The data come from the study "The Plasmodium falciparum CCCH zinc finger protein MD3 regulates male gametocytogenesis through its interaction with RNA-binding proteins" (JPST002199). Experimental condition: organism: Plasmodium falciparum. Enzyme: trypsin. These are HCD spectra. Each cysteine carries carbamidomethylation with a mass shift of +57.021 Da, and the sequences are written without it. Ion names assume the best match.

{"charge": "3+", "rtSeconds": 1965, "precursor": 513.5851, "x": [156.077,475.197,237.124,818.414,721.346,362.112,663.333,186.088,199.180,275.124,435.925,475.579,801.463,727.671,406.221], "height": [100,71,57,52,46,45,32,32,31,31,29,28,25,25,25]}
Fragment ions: 156.08 (y(1)), 406.22 (y(3)), 818.41 (y(7)), 362.11 (b(3)), 475.20 (b(4)), 275.12 (y(2)-H2O)
Best candidate: CSNLFVPDTVIHH [high]
Modified residues: only the fixed ones
Bonds covered: 5 of 12
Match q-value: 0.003
Observed mass: 1537.733 Da
Residues whose order the peaks leave open: C1-N3, F5-V6, P7-V10, I11-H12